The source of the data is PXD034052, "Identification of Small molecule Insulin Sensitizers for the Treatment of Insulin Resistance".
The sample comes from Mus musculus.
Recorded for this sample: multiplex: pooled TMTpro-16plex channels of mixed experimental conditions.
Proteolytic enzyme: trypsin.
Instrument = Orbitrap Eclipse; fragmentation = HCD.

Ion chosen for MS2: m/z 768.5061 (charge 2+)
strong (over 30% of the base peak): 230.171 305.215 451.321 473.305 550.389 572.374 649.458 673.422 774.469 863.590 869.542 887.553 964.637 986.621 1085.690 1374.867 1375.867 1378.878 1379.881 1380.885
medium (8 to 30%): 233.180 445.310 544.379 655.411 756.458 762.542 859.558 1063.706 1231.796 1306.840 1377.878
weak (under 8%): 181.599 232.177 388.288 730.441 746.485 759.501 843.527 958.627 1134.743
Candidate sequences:
#1 (tmtpro)-PAVTTLVVK(tmtpro) [near certain]
Modified residues: a TMTpro tag on the N-terminus and a TMTpro tag on K9
Molecular formula: C59[13C]14H128N12[15N]4O18
Precursor error: +2.1 ppm
Matched intensity: 74%
Cleavages seen: 8 of 8
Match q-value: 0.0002
Protein match: Host cell factor 1 (Hcfc1, Q61191)
Protein positions: 867-875
Fragment matches: 305.215 cleaved tag, 445.310 a2, 451.321 y1, 473.305 b2, 544.379 a3, 550.389 y2, 572.374 b3, 649.458 y3, 655.411 b4-H2O, 673.422 b4, 756.458 b5-H2O, 759.501 precursor-H2O^2+, 762.542 y4, 774.469 b5, 859.558 a6, 863.590 y5, 869.542 b6-H2O, 887.553 b6, 958.627 a7, 964.637 y6, 986.621 b7, 1063.706 y7, 1085.690 b8, 1134.743 y8